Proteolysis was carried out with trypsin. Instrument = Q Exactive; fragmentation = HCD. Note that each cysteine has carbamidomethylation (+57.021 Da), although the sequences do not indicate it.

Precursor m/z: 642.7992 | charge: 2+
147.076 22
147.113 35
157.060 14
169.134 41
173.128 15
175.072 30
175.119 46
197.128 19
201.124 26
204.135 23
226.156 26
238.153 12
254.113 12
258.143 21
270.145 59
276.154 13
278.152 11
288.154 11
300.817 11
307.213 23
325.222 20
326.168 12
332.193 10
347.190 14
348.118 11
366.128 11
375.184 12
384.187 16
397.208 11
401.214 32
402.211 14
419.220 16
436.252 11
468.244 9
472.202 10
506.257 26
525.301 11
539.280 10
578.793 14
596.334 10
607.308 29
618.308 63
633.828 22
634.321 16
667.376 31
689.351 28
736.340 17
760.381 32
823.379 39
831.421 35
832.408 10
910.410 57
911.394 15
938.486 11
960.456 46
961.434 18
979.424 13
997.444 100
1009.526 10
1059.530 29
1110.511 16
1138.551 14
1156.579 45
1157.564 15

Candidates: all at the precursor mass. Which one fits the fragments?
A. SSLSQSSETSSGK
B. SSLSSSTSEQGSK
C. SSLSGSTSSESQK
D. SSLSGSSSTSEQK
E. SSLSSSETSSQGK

Answer: E
The counts of b and y ions that match are 8 for A, 10 for B, 7 for C, 7 for D and 14 for E.

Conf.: 0.99
Peak assignments:
- a2, 147.076
- y1, 147.113
- b2-H2O, 157.060
- b2, 175.072
- y2, 204.135
- b3-H2O, 270.145
- b3, 288.154
- y3, 332.193
- a4, 347.190
- b4, 375.184
- y4-H2O, 401.214
- y4, 419.220
- y5, 506.257
- y6, 607.308
- y7, 736.340
- y8, 823.379
- y9, 910.410
- y10-H2O, 979.424
- y10, 997.444
- y11, 1110.511